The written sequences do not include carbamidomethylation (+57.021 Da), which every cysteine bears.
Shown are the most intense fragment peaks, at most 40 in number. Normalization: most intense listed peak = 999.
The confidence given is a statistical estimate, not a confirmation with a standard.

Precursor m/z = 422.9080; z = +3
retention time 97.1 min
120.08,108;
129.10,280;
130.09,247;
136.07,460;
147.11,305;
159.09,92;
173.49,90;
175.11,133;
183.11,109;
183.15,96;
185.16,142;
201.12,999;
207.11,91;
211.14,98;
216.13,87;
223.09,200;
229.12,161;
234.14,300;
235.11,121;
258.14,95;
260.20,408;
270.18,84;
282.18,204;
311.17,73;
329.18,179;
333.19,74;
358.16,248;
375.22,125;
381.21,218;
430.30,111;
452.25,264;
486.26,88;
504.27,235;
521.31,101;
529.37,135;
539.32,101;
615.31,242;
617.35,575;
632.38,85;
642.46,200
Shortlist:
#1 EKPLALYAFSK (99%)
Mods: none | Monoisotopic mass: 1265.7020 Da | Cleavages seen: 7 of 10 | Order not fixed by the main ion series: E1-K2, P3-A5
Ion assignments: 120.08 Imm-F | 129.10 y1-H2O | 130.09 y1-NH3 | 136.07 Imm-Y | 147.11 y1 | 216.13 y2-H2O | 234.14 y2 | 258.14 b2 | 282.18 internal-PLA | 381.21 y3 | 452.25 y4 | 521.31 b5-H2O | 539.32 b5 | 615.31 y5

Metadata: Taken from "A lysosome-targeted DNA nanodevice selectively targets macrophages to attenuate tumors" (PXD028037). Organism: Mus musculus. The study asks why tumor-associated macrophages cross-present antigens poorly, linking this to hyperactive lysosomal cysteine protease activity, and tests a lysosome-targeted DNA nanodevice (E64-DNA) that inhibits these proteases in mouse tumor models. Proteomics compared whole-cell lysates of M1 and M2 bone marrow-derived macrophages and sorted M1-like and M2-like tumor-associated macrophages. The proteins had been digested by trypsin. Measured on Orbitrap Fusion Lumos (HCD).